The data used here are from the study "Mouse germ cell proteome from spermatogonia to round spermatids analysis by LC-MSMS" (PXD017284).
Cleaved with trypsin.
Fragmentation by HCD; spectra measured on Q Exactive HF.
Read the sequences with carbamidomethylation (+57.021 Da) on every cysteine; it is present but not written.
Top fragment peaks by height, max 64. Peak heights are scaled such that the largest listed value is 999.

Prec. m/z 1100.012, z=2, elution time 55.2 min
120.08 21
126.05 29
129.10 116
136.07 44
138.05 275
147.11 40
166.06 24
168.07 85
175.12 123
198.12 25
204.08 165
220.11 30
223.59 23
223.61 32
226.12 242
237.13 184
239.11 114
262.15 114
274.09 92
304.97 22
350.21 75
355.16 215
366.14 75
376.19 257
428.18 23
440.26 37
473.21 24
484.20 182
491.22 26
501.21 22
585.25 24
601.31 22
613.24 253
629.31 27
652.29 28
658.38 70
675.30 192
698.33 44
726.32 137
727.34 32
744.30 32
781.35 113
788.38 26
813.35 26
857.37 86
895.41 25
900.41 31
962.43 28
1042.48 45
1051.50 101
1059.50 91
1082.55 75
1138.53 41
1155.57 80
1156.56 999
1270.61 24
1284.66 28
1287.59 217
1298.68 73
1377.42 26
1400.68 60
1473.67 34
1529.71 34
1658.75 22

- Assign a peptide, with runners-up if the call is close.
  SVPQEEEIMPPSSLPSN(deam)NSR - 95%

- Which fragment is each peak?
  175.12 is y1, 198.12 is internal PQ-CO, 226.12 is internal PQ, 262.15 is y2, 355.16 is internal PQE, 376.19 is y3, 473.21 is y4-H2O, 484.20 is internal PQEE, 491.22 is y4, 613.24 is internal PQEEE, 652.29 is b6-H2O, 675.30 is y6, 788.38 is y7, 1042.48 is y10-NH3, 1059.50 is y10, 1138.53 is y11-H2O, 1156.56 is y11, 1287.59 is y12, 1400.68 is y13, 1529.71 is y14, 1658.75 is y15

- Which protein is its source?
  Fragile X messenger ribonucleoprotein 1 (Fmr1, P35922), residues 325 to 344.

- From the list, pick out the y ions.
  y1, y2, y3, y4, y6, y7, y10, y11, y12, y13, y14 and y15.